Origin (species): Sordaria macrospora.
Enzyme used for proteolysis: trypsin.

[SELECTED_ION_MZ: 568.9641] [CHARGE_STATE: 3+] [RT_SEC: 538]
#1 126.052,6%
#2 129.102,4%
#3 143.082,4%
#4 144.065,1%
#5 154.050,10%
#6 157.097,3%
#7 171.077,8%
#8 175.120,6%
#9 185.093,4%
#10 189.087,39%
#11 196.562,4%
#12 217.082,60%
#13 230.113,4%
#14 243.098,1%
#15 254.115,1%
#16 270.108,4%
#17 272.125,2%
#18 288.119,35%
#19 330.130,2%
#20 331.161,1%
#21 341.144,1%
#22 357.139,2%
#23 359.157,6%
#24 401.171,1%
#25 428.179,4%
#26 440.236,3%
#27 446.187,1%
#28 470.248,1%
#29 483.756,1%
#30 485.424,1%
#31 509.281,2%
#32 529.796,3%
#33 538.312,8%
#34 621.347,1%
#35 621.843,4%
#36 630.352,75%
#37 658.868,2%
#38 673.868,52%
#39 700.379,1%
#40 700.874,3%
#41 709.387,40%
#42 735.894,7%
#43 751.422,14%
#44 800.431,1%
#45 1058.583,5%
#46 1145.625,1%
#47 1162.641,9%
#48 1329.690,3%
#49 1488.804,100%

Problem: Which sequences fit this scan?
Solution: SEAASPSPARPALGHTR
Confidence: 99%

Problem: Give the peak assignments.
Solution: 143.08 is int(AA) | 157.10 is int(SP-CO) | 175.12 is y1 | 185.09 is int(SP) | 189.09 is a2 | 217.08 is b2 | 230.11 is int(AAS) | 254.12 is int(EAA-H2O) | 270.11 is b3-H2O | 272.13 is int(EAA) | 288.12 is b3 | 331.16 is a4 | 341.14 is b4-H2O | 359.16 is b4 | 428.18 is b5-H2O | 446.19 is b5 | 470.25 is y4 | 509.28 is int(PSPAR) | 529.80 is y10-NH3++ | 538.31 is y10++ | 621.35 is y12-H2O++ | 621.84 is y12-NH3++ | 630.35 is y12++ | 673.87 is y13++ | 700.38 is y14-H2O++ | 700.87 is y14-NH3++ | 709.39 is y14++ | 735.89 is y15-H2O++ | 751.42 is y7 | 1058.58 is y10-NH3 | 1145.63 is y11-NH3 | 1162.64 is y11 | 1488.80 is y15

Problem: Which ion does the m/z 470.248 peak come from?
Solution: The m/z 470.248 peak is y4, meaning the last 4 residues (GHTR), charge 1+.